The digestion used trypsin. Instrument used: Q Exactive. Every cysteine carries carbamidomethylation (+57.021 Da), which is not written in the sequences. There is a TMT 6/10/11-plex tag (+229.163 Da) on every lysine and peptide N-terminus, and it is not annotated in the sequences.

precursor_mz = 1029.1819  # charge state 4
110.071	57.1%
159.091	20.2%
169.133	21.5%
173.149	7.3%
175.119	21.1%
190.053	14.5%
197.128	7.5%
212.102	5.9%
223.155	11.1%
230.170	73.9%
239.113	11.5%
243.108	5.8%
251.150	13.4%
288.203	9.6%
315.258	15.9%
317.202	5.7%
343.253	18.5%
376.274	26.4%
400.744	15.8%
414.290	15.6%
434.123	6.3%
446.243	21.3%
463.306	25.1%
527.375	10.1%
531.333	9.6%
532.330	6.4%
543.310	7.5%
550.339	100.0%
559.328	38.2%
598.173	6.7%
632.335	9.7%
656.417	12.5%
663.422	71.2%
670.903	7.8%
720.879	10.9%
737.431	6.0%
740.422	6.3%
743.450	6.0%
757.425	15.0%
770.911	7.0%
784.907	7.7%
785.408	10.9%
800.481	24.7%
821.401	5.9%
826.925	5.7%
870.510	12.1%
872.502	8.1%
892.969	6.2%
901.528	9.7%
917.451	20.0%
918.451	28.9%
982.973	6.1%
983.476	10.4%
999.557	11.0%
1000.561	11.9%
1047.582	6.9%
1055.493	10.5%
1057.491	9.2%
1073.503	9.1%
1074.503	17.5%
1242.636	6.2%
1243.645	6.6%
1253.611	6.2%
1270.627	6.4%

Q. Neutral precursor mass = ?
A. Multiplying (m/z − 1.00728) by 4 gives a neutral mass of 4112.698 Da.

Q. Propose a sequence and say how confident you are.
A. IALESEGRPEEQM[Oxidation]ES[Phospho]DNCS[Phospho]GGDDDWTHLSSK (prob. 0.95)

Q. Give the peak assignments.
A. {"y3": 550.34, "tag ion": 230.17, "y4": 663.42, "imm(H)": 110.07, "y1": 376.27, "y2": 463.31, "y5": 800.48, "imm(W)": 159.09, "b1": 343.25, "a1": 315.26, "y5^2": 400.74, "b2": 414.29, "int(HL)": 251.15, "b4": 656.42, "int(TH)": 239.11, "y2-H2O^2": 223.16, "b11^2": 720.88, "b12^2 iso1": 785.41, "b3": 527.38, "y6": 901.53, "b12^2": 784.91, "b8^2": 543.31, "y3-H2O": 532.33, "b5": 743.45}